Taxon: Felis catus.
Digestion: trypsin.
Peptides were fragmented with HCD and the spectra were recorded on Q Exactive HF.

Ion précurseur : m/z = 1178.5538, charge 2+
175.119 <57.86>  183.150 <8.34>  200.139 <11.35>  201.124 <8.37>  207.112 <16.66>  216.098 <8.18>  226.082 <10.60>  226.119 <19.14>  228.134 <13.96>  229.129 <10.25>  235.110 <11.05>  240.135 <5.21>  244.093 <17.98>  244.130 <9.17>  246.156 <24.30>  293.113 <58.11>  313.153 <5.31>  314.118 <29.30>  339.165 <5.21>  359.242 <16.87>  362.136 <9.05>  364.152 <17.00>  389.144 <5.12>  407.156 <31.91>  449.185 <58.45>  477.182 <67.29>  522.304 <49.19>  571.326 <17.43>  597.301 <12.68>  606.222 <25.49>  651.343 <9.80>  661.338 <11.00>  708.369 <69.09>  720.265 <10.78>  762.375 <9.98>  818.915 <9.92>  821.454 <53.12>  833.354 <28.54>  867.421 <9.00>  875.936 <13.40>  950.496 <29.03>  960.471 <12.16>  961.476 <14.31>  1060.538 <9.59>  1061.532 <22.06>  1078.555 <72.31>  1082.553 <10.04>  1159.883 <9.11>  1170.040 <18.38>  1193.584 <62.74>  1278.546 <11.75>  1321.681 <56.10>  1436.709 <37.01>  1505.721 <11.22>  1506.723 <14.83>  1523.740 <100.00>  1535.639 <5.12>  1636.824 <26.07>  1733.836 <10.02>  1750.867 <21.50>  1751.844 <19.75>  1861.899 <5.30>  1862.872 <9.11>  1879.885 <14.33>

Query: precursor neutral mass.
Evaluating 2 × (m/z − 1.00728) gives 2355.093 Da.

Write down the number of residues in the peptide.
20 residues.

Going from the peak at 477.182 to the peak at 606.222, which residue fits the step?
The distance between the peaks is 129.040, which fits the residue mass of glutamate (E), 129.043.

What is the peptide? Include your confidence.
1) (pyro)-QMAYENLSDKDQELGEYLAR (confident)

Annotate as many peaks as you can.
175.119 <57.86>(y1)  183.150 <8.34>(unknown)  200.139 <11.35>(internal NL-CO)  201.124 <8.37>(internal LS)  207.112 <16.66>(internal AY-CO)  216.098 <8.18>(internal EN-CO)  226.082 <10.60>(internal EN-H2O)  226.119 <19.14>(unknown)  228.134 <13.96>(internal NL)  229.129 <10.25>(y2-NH3)  235.110 <11.05>(internal AY)  240.135 <5.21>(unknown)  244.093 <17.98>(internal EN)  244.130 <9.17>(internal DK)  246.156 <24.30>(y2)  293.113 <58.11>(internal YE)  313.153 <5.31>(unknown)  314.118 <29.30>(b3)  339.165 <5.21>(unknown)  359.242 <16.87>(y3)  362.136 <9.05>(unknown)  364.152 <17.00>(internal AYE)  389.144 <5.12>(unknown)  407.156 <31.91>(internal YEN)  449.185 <58.45>(a4)  477.182 <67.29>(b4)  522.304 <49.19>(y4)  571.326 <17.43>(unknown)  597.301 <12.68>(y10²⁺)  606.222 <25.49>(b5)  651.343 <9.80>(y5)  661.338 <11.00>(y11²⁺)  708.369 <69.09>(y6)  720.265 <10.78>(b6)  762.375 <9.98>(y13²⁺)  818.915 <9.92>(y14²⁺)  821.454 <53.12>(y7)  833.354 <28.54>(b7)  867.421 <9.00>(y15-NH3²⁺)  875.936 <13.40>(y15²⁺)  950.496 <29.03>(y8)  960.471 <12.16>(unknown)  961.476 <14.31>(unknown)  1060.538 <9.59>(y9-H2O)  1061.532 <22.06>(y9-NH3)  1078.555 <72.31>(y9)  1082.553 <10.04>(unknown)  1159.883 <9.11>(unknown)  1170.040 <18.38>(precursor-NH3²⁺)  1193.584 <62.74>(y10)  1278.546 <11.75>(b11)  1321.681 <56.10>(y11)  1436.709 <37.01>(y12)  1505.721 <11.22>(y13-H2O)  1506.723 <14.83>(y13-NH3)  1523.740 <100.00>(y13)  1535.639 <5.12>(b13)  1636.824 <26.07>(y14)  1733.836 <10.02>(y15-NH3)  1750.867 <21.50>(y15)  1751.844 <19.75>(unknown)  1861.899 <5.30>(y16-H2O)  1862.872 <9.11>(y16-NH3)  1879.885 <14.33>(unknown)

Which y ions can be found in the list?
y1, y2, y3, y4, y5, y6, y7, y8, y9, y10, y11, y12, y13, y14 and y15.

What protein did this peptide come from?
Secretogranin-2 (SCG2, A0ABI7XXW6), residues 554 to 573.